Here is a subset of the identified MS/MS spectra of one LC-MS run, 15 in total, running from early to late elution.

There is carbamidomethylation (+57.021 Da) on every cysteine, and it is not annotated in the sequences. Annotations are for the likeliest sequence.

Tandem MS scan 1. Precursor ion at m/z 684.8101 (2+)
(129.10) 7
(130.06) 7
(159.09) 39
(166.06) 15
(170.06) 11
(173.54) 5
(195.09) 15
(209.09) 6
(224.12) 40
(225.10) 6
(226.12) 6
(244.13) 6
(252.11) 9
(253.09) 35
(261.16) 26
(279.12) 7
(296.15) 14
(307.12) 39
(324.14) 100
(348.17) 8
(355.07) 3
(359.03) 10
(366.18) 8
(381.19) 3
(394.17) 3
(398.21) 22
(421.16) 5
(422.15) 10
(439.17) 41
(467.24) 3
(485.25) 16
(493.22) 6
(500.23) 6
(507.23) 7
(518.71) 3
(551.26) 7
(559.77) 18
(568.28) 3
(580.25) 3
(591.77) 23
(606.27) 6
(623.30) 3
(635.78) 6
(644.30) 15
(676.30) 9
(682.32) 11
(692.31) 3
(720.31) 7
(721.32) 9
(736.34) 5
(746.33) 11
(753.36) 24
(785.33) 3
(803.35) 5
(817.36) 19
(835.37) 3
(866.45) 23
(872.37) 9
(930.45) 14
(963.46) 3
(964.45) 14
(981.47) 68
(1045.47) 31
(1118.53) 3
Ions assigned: 324.14 b2 | 981.47 y9-CH4SO | 439.17 b3 | 159.09 imm(W) | 253.09 HD internal | 1045.47 y9 | 261.16 y2 | 753.36 y7-CH4SO | 591.77 y10++ | 866.45 y8-CH4SO | 398.21 y3 | 817.36 y7 | 559.77 y10-CH4SO++ | 485.25 y4 | 930.45 y8 | 296.15 a2 | 682.32 y6-CH4SO | 746.33 y6 | 676.30 precursor-NH3++ | 252.11 HN internal | 366.18 HDI internal | 720.31 b6-NH3 | 129.10 y1-H2O | 225.10 SH internal | 244.13 y2-NH3 | 421.16 b3-H2O | 1118.53 y10-CH4SO | 623.30 b5 | 568.28 y5-CH4SO | 467.24 y4-H2O | 381.19 y3-NH3
Peptide call: WHDIANM(+15.99)SHNK [near certain, 99%]
Elemental formula: C58H85N19O18S | Organism: Homo sapiens

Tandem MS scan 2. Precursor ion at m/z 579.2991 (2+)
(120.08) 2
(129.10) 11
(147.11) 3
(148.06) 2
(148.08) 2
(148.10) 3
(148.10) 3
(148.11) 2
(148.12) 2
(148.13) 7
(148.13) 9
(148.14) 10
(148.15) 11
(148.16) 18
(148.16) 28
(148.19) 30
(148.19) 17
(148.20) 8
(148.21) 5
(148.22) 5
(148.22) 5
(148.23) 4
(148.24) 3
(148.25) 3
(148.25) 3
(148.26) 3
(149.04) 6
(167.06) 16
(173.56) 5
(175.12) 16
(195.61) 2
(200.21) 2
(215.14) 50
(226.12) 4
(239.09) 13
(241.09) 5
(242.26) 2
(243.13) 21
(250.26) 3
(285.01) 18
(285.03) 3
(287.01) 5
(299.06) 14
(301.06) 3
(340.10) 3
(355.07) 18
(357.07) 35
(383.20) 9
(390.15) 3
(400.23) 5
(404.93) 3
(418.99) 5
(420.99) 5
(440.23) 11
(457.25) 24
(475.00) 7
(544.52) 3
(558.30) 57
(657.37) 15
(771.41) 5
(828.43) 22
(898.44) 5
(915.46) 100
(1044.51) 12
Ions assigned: 915.46 y9 | 558.30 y5 | 215.14 a2 | 457.25 y4 | 828.43 y8 | 243.13 b2 | 175.12 y1 | 657.37 y6 | 1044.51 y10 | 440.23 y4-NH3 | 383.20 y3-NH3 | 771.41 y7 | 898.44 y9-NH3 | 400.23 y3 | 226.12 PQ internal
Peptide call: LESGNVTGPQR [near certain, 99%]
Elemental formula: C47H80N16O18

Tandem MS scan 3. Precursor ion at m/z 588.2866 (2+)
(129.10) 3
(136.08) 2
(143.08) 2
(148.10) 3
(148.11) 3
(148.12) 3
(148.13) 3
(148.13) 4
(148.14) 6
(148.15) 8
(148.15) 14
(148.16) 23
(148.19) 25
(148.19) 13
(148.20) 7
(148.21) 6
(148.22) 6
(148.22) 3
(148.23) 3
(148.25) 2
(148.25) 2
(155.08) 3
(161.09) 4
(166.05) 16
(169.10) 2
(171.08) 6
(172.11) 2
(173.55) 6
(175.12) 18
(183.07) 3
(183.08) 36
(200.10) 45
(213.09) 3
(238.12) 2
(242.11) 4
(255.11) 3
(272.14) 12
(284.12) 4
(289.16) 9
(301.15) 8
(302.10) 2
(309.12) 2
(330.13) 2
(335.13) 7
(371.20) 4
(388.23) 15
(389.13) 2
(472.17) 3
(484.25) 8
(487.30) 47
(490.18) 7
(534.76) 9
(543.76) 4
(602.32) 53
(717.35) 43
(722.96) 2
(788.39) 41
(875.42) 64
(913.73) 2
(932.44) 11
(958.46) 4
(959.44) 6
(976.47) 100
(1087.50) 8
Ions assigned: 976.47 y9 | 875.42 y8 | 602.32 y5 | 487.30 y4 | 200.10 b2 | 717.35 y6 | 788.39 y7 | 183.08 b2-NH3 | 175.12 y1 | 388.23 y3 | 272.14 y2-NH3 | 289.16 y2 | 1087.50 y10-NH3 | 301.15 b3 | 959.44 y9-NH3 | 958.46 y9-H2O | 543.76 y10-H2O++ | 284.12 b3-NH3 | 371.20 y3-NH3 | 330.13 DDV internal | 389.13 SADD internal | 172.11 a2 | 302.10 ADD internal
Peptide call: AQTSADDVVNR [near certain, 99%]
Elemental formula: C46H78N16O20

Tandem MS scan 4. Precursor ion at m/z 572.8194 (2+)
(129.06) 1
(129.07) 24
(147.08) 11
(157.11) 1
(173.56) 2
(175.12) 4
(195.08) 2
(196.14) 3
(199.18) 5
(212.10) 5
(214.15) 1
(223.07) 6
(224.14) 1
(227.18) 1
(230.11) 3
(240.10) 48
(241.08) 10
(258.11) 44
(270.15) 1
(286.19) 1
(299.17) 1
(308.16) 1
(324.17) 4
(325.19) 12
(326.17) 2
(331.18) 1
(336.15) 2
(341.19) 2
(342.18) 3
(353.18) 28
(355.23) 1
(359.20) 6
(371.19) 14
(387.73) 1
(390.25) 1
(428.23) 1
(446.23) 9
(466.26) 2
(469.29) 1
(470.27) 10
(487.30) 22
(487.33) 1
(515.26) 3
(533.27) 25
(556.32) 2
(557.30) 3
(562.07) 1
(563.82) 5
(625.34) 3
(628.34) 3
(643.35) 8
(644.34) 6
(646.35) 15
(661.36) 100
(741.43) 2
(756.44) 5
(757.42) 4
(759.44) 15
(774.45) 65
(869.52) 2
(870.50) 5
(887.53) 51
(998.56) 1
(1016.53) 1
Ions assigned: 661.36 y6 | 774.45 y7 | 887.53 y8 | 240.10 b2-H2O | 258.11 b2 | 353.18 b3-H2O | 487.30 y4 | 371.19 b3 | 470.27 y4-NH3 | 241.08 b2-NH3 | 643.35 y6-H2O | 644.34 y6-NH3 | 756.44 y7-H2O | 870.50 y8-NH3 | 199.18 LL-CO internal | 563.82 precursor-H2O++ | 757.42 y7-NH3 | 557.30 y5-NH3 | 230.11 a2 | 869.52 y8-H2O | 466.26 b4-H2O | 556.32 y5-H2O | 341.19 PSR internal | 390.25 y3 | 227.18 LL internal | 387.73 y7++ | 428.23 SPSR internal | 286.19 y2-NH3 | 998.56 y9-NH3 | 331.18 y6++ | 355.23 QLL internal | 469.29 y4-H2O
Peptide call: EQLLSSPSRK [near certain, 99%]
Elemental formula: C48H85N15O17

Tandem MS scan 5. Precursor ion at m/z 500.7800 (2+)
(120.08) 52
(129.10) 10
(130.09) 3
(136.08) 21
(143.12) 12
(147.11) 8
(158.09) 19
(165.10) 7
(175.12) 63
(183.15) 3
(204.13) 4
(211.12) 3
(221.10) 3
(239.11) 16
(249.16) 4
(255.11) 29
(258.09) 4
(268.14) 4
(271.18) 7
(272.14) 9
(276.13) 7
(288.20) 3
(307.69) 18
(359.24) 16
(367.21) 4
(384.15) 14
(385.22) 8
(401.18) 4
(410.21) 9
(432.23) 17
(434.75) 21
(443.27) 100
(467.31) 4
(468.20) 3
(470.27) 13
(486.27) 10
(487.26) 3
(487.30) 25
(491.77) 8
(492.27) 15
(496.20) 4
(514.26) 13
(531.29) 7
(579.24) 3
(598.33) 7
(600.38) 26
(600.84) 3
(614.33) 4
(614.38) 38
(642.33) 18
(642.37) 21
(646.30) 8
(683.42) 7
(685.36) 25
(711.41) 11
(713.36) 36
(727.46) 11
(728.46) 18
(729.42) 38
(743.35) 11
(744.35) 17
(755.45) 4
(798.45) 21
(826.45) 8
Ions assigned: 443.27 y7++ | 175.12 y1 | 729.42 y6 | 713.36 b6 | 255.11 b2-NH3 | 600.38 y5 | 685.36 a6 | 487.30 y4 | 798.45 a7 | 434.75 y7-NH3++ | 158.09 y1-NH3 | 642.33 b5 | 359.24 y3 | 492.27 precursor-NH3++ | 384.15 b3-NH3 | 514.26 b4 | 470.27 y4-NH3 | 711.41 y6-H2O | 272.14 b2 | 826.45 b7 | 491.77 precursor-H2O++ | 271.18 y2-NH3 | 614.33 a5 | 401.18 b3 | 288.20 y2
Peptide call: DRELQALR [near certain, 99%]
Elemental formula: C41H73N15O14 | Organism: Homo sapiens
Another precursor seems to contribute: FQRPLLPCTHTK, 3+, precursor 499.94. Ions: 147.11 y1 | 276.13 b2 | 385.22 y3 | 432.23 b3 | 486.27 y4 | 646.30 y5 | 743.35 y6 | 755.45 b6

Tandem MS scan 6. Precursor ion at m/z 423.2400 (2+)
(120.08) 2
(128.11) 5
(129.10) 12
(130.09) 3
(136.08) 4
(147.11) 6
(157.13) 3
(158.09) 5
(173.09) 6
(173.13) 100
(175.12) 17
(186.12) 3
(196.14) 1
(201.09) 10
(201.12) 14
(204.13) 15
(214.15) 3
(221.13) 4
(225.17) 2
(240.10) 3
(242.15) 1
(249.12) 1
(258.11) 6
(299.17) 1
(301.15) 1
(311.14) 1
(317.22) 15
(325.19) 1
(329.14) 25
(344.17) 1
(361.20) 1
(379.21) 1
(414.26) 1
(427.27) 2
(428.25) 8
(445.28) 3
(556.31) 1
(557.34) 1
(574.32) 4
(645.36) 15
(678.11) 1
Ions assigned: 173.13 a2 | 329.14 AEQ internal | 317.22 y3 | 204.13 y2 | 645.36 y6 | 201.12 b2 | 129.10 y1-H2O | 201.09 AE internal | 428.25 y4-NH3 | 258.11 EQ internal | 147.11 y1 | 173.09 AE-CO internal | 574.32 y5 | 130.09 y1-NH3 | 240.10 EQ-H2O internal | 214.15 QI-CO internal | 186.12 y2-H2O | 445.28 y4 | 427.27 y4-H2O | 299.17 QIG internal | 242.15 QI internal | 556.31 y5-H2O | 311.14 AEQ-H2O internal
Peptide call: SLAEQIGK [near certain, 99%]
Elemental formula: C36H64N10O13

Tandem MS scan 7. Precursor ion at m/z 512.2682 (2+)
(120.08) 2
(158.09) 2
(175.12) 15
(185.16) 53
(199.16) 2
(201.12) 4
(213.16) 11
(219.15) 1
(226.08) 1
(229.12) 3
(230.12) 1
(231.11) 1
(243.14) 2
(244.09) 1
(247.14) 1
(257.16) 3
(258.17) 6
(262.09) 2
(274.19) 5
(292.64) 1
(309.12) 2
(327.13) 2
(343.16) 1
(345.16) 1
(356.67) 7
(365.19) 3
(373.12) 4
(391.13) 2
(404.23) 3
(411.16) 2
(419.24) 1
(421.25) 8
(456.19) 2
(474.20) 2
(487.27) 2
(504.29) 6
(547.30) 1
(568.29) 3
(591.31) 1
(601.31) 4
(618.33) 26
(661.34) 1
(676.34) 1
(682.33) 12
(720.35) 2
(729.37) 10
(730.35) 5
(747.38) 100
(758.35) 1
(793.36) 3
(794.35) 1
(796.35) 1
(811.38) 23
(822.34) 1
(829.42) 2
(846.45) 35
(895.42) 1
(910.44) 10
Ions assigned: 747.38 y6-CH4SO | 185.16 a2 | 846.45 y7-CH4SO | 618.33 y5-CH4SO | 811.38 y6 | 175.12 y1 | 682.33 y5 | 213.16 b2 | 910.44 y7 | 421.25 y3 | 504.29 y4-CH4SO | 274.19 y2 | 373.12 ENM(+15.99)-H2O internal | 568.29 y4 | 257.16 y2-NH3 | 793.36 y6-H2O | 404.23 y3-NH3 | 158.09 y1-NH3 | 391.13 ENM(+15.99) internal | 120.08 imm(F) | 794.35 y6-NH3 | 343.16 VEN internal
Peptide call: IVENM(+15.99)FVR [near certain, 99%]
Elemental formula: C45H74N12O13S

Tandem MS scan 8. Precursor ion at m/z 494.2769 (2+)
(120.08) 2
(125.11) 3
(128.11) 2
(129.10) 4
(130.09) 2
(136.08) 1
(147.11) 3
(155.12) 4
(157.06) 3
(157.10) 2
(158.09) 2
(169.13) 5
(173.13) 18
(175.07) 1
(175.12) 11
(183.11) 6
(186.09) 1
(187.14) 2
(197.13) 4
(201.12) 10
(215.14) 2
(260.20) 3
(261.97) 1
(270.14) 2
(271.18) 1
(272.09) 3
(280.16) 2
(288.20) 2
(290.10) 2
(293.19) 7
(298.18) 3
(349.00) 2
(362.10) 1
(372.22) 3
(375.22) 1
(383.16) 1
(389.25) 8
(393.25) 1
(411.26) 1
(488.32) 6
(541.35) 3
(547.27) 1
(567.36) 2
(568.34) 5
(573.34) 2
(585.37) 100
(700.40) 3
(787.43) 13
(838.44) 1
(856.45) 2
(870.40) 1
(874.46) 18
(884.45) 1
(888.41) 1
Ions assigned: 585.37 y5 | 173.13 a2 | 874.46 y8 | 787.43 y7 | 175.12 y1 | 201.12 b2 | 389.25 y3 | 293.19 y5++ | 183.11 b2-H2O | 488.32 y4 | 568.34 y5-NH3 | 169.13 PV-CO internal | 197.13 PV internal | 298.18 PVT internal | 372.22 y3-NH3 | 700.40 y6 | 157.06 SS-H2O internal | 272.09 SSD-H2O internal | 567.36 y5-H2O | 215.14 TL internal | 288.20 y2 | 187.14 TL-CO internal | 270.14 b3-H2O | 158.09 y1-NH3 | 856.45 y8-H2O | 290.10 SSD internal | 280.16 PVT-H2O internal | 271.18 y2-NH3 | 175.07 SS internal | 411.26 PVTL internal
Peptide call: LSSDPVTLR [near certain, 99%]
Elemental formula: C42H74N12O15

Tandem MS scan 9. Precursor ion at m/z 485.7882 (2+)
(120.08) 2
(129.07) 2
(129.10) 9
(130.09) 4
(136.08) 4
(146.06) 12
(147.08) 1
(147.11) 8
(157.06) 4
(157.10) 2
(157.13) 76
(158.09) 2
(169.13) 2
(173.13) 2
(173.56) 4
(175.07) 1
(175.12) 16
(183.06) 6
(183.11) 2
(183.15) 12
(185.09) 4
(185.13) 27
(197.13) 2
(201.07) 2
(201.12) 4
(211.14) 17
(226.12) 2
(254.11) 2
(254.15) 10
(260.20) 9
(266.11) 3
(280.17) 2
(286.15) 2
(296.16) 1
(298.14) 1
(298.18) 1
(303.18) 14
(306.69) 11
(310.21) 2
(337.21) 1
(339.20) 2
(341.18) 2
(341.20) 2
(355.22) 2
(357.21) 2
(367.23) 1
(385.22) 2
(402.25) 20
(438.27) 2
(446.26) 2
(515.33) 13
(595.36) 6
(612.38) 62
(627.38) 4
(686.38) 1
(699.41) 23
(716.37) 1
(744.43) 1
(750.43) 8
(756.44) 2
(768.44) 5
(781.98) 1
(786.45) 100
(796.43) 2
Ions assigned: 786.45 y8 | 157.13 a2 | 612.38 y6 | 185.13 b2 | 699.41 y7 | 402.25 y4 | 211.14 PL internal | 175.12 y1 | 303.18 y3 | 515.33 y5 | 183.15 PL-CO internal | 306.69 y6++ | 254.15 b3-H2O | 129.10 VG-CO internal | 595.36 y6-NH3 | 768.44 y8-H2O | 157.06 SS-H2O internal | 201.12 LS internal | 185.09 SP internal | 385.22 y4-NH3 | 157.10 VG internal | 341.20 y7-H2O++ | 310.21 PLV internal | 173.13 LS-CO internal | 286.15 y3-NH3 | 158.09 y1-NH3 | 183.11 LS-H2O internal | 341.18 b4-H2O | 129.07 GA internal | 438.27 PLVGA internal | 280.17 SPL-H2O internal | 147.08 SS-CO internal | 367.23 PLVG internal | 298.18 SPL internal | 175.07 SS internal
Peptide call: ALSSPLVGAR [near certain, 99%]
Elemental formula: C42H75N13O13

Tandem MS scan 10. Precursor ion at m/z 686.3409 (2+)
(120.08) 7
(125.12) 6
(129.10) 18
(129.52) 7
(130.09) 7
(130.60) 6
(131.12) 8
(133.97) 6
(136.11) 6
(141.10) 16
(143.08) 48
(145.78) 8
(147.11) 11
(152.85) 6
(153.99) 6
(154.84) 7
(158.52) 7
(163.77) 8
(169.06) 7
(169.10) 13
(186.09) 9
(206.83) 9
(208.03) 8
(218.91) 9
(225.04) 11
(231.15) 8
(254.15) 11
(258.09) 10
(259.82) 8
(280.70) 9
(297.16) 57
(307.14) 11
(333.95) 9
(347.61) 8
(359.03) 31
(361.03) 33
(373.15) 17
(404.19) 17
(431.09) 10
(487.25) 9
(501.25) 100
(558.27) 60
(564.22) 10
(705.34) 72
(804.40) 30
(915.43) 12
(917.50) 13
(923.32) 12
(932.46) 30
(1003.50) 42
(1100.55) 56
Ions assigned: 501.25 y4 | 705.34 y6 | 558.27 y5 | 297.16 PAQ internal | 1100.55 y10 | 143.08 b2 | 1003.50 y9 | 932.46 y8 | 804.40 y7 | 129.10 y1-H2O | 404.19 y3 | 141.10 PA-CO internal | 169.10 PA internal | 915.43 y8-NH3 | 147.11 y1 | 307.14 y2 | 258.09 PC internal | 130.09 y1-NH3 | 120.08 imm(F)
Peptide call: AAEPAQVFGPPCK [near certain, 99%]
Elemental formula: C61H94N16O18S

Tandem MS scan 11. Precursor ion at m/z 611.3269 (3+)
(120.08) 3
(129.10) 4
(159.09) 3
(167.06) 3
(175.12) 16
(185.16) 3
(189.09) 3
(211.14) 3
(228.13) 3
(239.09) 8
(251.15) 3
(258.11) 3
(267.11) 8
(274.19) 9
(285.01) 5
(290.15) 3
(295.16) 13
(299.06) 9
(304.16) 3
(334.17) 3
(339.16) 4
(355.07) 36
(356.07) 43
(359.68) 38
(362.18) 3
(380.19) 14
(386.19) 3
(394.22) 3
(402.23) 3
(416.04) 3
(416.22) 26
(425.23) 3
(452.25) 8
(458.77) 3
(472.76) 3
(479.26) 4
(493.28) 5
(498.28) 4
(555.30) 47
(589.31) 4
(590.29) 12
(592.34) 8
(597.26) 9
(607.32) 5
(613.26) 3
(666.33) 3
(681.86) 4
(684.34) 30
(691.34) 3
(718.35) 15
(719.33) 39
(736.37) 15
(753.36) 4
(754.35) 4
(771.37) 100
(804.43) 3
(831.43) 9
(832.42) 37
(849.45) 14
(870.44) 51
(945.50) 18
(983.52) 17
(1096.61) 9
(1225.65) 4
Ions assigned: 771.37 y7 | 870.44 y8 | 555.30 y5 | 719.33 b6-NH3 | 359.68 b6-H2O++ | 832.42 b7-NH3 | 684.34 y6 | 416.22 b7-H2O++ | 945.50 b8-NH3 | 983.52 y9 | 175.12 y1 | 718.35 b6-H2O | 736.37 b6 | 380.19 IHE internal | 849.45 b7 | 295.16 b5-H2O++ | 590.29 b5-NH3 | 1096.61 y10 | 831.43 b7-H2O | 274.19 y2 | 452.25 b4-H2O | 267.11 HE internal | 607.32 b5 | 493.28 IHEL internal | 498.28 y4 | 589.31 b5-H2O | 339.16 b3-H2O | 754.35 y7-NH3 | 753.36 y7-H2O | 1225.65 y11 | 681.86 y12++ | 479.26 EVIH internal | 666.33 y6-H2O | 362.18 IHE-H2O internal | 304.16 b5++ | 472.76 b8-H2O++ | 425.23 b7++ | 251.15 IH internal | 394.22 y3-NH3 | 386.19 y7++ | 258.11 b2
Peptide call: QEVIHELIVSEGSHVR [near certain, 99%]
Elemental formula: C79H130N24O26

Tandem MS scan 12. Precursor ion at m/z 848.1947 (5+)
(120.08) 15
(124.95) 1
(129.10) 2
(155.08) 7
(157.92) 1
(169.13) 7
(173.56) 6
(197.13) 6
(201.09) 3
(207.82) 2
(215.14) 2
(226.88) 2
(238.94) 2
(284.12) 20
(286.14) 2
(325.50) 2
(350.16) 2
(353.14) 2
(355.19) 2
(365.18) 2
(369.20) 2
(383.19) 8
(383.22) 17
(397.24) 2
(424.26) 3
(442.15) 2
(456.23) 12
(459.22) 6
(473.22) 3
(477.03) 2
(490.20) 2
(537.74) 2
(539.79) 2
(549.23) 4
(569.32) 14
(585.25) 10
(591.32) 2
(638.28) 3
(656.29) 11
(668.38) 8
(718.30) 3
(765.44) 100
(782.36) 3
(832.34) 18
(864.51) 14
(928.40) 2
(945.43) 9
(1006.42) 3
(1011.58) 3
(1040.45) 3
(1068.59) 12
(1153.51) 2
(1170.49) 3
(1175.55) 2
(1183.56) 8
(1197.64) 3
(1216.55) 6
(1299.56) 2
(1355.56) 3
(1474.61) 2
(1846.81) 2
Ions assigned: 765.44 y7 | 284.12 PGE internal | 832.34 b8 | 383.22 y7++ | 120.08 imm(F) | 864.51 y8 | 569.32 y5 | 1068.59 y10 | 456.23 y4 | 585.25 PGEVSD internal | 945.43 b9 | 668.38 y6 | 1183.56 y21++ | 383.19 PGEV internal | 169.13 VP-CO internal | 155.08 PG internal | 197.13 VP internal | 459.22 SNKE internal | 1216.55 b12 | 718.30 b7 | 424.26 PPTK internal | 1197.64 y11 | 473.22 b9++ | 201.09 EA internal | 1011.58 y9 | 928.40 b9-NH3 | 369.20 y3 | 286.14 GEV internal | 537.74 b10++ | 591.32 PVISHG internal | 397.24 PVIS internal
Peptide call: GSDSNKENIEAAPGEVSDAPPTKQDDEEEEGFVPVISHGR [very likely, 90%]
Elemental formula: C177H274N50O71

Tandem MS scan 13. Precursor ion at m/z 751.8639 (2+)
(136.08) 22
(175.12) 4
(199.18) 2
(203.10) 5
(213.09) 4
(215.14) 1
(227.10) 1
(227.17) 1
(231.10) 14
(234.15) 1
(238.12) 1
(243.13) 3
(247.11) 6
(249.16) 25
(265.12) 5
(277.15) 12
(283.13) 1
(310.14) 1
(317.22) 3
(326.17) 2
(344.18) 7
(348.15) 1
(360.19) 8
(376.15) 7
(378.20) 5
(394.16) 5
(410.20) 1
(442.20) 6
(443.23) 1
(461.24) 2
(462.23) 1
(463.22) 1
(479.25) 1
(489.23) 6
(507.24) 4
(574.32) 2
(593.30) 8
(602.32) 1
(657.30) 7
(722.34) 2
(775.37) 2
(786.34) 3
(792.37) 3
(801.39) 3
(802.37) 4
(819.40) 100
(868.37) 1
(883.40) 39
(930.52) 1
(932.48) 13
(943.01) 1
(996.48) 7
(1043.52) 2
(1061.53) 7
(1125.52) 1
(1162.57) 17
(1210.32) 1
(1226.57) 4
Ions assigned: 819.40 y7-CH4SO | 883.40 y7 | 249.16 a2 | 136.08 imm(Y) | 1162.57 y10-CH4SO | 932.48 y8-CH4SO | 277.15 b2 | 360.19 b3-H2O | 593.30 y5-CH4SO | 1061.53 y9-CH4SO | 376.15 YTE-H2O internal | 344.18 TEL internal | 996.48 y8 | 657.30 y5 | 442.20 y7++ | 489.23 b4-H2O | 378.20 b3 | 394.16 YTE internal | 507.24 b4 | 175.12 y1 | 1226.57 y10 | 786.34 y6 | 722.34 y6-CH4SO | 326.17 TEL-H2O internal | 479.25 a4 | 1125.52 y9 | 410.20 y7-CH4SO++ | 602.32 b5-H2O
Peptide call: LYTELPETSFM(+15.99)R [near certain, 99%]
Elemental formula: C67H103N15O22S

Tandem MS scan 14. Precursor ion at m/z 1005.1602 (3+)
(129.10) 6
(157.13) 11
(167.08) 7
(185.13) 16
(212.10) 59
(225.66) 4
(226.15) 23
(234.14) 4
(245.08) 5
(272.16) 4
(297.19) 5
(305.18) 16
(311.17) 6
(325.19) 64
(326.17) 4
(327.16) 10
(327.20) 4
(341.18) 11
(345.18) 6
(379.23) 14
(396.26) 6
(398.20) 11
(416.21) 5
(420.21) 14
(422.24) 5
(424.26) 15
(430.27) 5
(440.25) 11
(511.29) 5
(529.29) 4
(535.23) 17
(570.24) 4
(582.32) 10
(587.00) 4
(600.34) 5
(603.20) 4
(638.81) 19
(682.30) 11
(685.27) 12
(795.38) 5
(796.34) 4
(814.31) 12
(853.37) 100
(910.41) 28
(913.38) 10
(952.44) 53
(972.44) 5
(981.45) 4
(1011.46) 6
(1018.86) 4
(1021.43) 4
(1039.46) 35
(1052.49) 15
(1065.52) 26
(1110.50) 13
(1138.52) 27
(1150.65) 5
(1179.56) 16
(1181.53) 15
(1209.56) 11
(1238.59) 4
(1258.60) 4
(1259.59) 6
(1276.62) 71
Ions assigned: 853.37 y8 | 1276.62 y12 | 325.19 PNL internal | 212.10 PN internal | 952.44 y9 | 1065.52 y10 | 226.15 PK internal | 638.81 y12++ | 535.23 y5 | 1179.56 y11 | 185.13 b2 | 305.18 y3 | 424.26 VPNL internal | 420.21 y4 | 685.27 PLDEDD internal | 157.13 a2 | 341.18 b4-H2O | 682.30 y6 | 440.25 b5-H2O | 582.32 b7-H2O | 129.10 y1-H2O | 1259.59 y12-NH3 | 345.18 ASSV internal | 311.17 VPN internal | 511.29 b6-H2O | 1150.65 b12 | 297.19 APK internal | 245.08 DE internal | 600.34 b7 | 234.14 y2 | 326.17 PLD internal | 570.24 PLDED internal | 1258.60 y12-H2O | 327.20 NLV internal | 796.34 y7 | 272.16 b3 | 529.29 b6
Peptide call: LASSVAAPKPLDEDDEVPNLVGNFDDASK [near certain, 99%]
Elemental formula: C130H205N33O49

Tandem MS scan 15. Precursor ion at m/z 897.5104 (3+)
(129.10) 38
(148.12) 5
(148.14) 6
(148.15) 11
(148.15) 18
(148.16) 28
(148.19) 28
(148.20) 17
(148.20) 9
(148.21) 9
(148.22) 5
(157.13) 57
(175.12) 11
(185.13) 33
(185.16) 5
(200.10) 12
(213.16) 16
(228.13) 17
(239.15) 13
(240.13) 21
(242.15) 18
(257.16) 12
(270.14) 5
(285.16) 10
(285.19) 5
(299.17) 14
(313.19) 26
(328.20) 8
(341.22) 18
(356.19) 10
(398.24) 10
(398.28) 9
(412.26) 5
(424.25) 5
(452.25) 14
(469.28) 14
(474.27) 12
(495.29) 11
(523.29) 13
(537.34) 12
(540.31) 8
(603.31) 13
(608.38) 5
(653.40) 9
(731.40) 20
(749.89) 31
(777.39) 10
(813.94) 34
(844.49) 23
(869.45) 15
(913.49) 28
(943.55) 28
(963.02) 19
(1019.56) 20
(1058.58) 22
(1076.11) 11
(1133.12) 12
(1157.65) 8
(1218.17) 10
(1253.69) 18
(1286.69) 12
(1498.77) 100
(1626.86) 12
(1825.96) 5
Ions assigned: 1498.77 y13 | 157.13 a2 | 813.94 y14++ | 185.13 b2 | 749.89 y13++ | 913.49 y16++ | 943.55 y8 | 313.19 b4 | 844.49 y7 | 1058.58 y9 | 1019.56 y18++ | 731.40 y6 | 963.02 y17++ | 242.15 IAG internal | 1253.69 y23++ | 341.22 LNL internal | 228.13 LN internal | 213.16 LV internal | 869.45 y15-NH3++ | 299.17 VAQ internal | 603.31 y5 | 523.29 b6-NH3 | 257.16 QK internal | 1133.12 y20++ | 200.10 AQ internal | 1286.69 y11 | 474.27 y4 | 1626.86 y14 | 175.12 y1 | 1076.11 y19++ | 1218.17 y22++ | 398.24 GLNL internal | 285.16 GLN internal | 356.19 AGLN internal | 653.40 b7 | 328.20 y3-NH3 | 540.31 b6 | 1157.65 y10 | 412.26 LVAQ internal | 285.19 a4 | 185.16 LV-CO internal | 1825.96 y16
Peptide call: AIAGLNLLVAQKPDEVDVLKEEVAR [near certain, 99%]
Elemental formula: C119H204N32O38

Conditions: The digest was prepared with trypsin. Instrument for these spectra: Orbitrap Fusion.